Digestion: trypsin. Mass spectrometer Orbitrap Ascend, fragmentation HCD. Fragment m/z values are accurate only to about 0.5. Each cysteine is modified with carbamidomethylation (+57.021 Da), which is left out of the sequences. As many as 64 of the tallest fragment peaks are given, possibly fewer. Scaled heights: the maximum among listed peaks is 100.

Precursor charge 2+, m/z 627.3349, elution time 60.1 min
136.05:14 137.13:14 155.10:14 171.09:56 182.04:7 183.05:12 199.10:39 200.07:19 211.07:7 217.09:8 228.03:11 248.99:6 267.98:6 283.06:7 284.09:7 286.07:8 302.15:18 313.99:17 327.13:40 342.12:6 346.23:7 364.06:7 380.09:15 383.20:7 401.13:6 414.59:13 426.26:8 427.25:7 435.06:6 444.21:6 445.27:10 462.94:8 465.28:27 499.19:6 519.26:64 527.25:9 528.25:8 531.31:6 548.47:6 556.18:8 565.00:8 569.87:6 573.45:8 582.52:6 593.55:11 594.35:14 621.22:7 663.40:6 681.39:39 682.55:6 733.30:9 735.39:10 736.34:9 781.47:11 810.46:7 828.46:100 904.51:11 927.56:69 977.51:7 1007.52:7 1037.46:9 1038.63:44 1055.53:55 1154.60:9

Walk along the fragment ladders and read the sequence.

At charge 2+, a precursor m/z of 627.3349 gives a neutral mass of 1252.655 Da.

y series, C-terminal residue first, counted from water plus a proton (19.018):
y? 155.10: +136.08 = an unresolved gap
y? 302.15: +147.05 = F
y? 465.28: +163.13 = Y
y? 594.35: +129.07 = E
y? 681.39: +87.04 = S
y? 828.46: +147.07 = F
y? 927.56: +99.10 = V
y? 1055.53: +127.97 = K/Q
y? 1154.60: +99.07 = V
Between the last y ion and the whole peptide (MH+): 99.06 = V

The b-ion series, read from the N-terminus, with a start of 1.007 (one proton):
b2 199.10: +198.09 = a mass that would fit P + T, or V + V
b3 327.13: +128.03 = K/Q
b4 426.26: +99.13 = V
b5 573.45: +147.19 = F

From these steps alone: VV(K/Q)VFSEYF<136.08>.

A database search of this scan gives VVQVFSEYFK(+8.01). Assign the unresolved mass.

136.08 = K(+8.01) (calculated 136.109)
The peptide's calculated mass is 1252.658 Da.

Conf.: confident
Annotation: y6 at 828.46, y7 at 927.56, y8-H2O(2+) at 519.26, a2 at 171.09, y8 at 1055.53, b3 at 327.13, b2 at 199.10, y5 at 681.39, y3 at 465.28, y2 at 302.15, y4 at 594.35, y1-H2O at 137.13, y1 at 155.10, Y immonium at 136.05, y6(2+) at 414.59, y8-H2O at 1037.46, y9 at 1154.60, b4 at 426.26, b5 at 573.45, y6-H2O at 810.46, y5-H2O at 663.40, y5+i at 682.55